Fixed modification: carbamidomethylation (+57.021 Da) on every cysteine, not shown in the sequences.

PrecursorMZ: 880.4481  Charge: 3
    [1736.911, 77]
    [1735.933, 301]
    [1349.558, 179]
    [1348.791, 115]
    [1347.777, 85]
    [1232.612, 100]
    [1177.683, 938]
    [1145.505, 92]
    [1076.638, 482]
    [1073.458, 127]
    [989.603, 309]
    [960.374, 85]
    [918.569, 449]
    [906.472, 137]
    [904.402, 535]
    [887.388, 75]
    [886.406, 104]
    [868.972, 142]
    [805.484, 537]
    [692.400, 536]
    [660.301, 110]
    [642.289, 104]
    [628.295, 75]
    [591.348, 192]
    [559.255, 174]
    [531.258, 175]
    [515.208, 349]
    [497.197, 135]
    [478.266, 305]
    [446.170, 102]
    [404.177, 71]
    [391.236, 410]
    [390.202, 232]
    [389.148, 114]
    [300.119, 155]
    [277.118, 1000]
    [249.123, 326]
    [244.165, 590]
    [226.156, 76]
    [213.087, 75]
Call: FELPDSSQPSGM[+15.9949]GLTSALLTISFPK
Assignment confidence: near certain, 99%
Mods: oxidation on M12
Formula: C118H187N27O39S
Calculated monoisotopic mass: 2638.3200 Da
Precursor error: +0.9 ppm
Cleavages seen: 16 of 24
From protein: NADH-cytochrome b5 reductase (SMACR_03076, A0A8S8ZR34)
Position in protein: 100-124
Species: Sordaria macrospora
Precursor neutral mass: 2638.322 Da
Annotated peaks: 213.087 = internal PD, 226.156 = y_2-H2O, 244.165 = y_2, 249.123 = a_2, 277.118 = b_2, 300.119 = internal PDS, 389.148 = internal PSGM[+15.9949], 390.202 = b_3, 391.236 = y_3, 446.170 = internal PSGM[+15.9949]G, 478.266 = y_4, 515.208 = internal PDSSQ, 559.255 = internal PSGM[+15.9949]GL, 591.348 = y_5, 692.400 = y_6, 805.484 = y_7, 886.406 = b_8-H2O, 887.388 = b_8-NH3, 904.402 = b_8, 918.569 = y_8, 989.603 = y_9, 1076.638 = y_10, 1145.505 = b_11, 1177.683 = y_11, 1347.777 = y_13, 1348.791 = y_13 iso1, 1349.558 = b_13, 1735.933 = y_17

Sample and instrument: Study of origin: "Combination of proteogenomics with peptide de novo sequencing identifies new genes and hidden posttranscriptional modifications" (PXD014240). The biological material was derived from Sordaria macrospora. Experimental condition: strain: R19027 (wild type); genotype: wild type; genome: PRJNA391581; material: mycelium; time: 7 days; medium: BMM liquid medium; method: trypsin digestion, pH 8. The sample was digested using trypsin.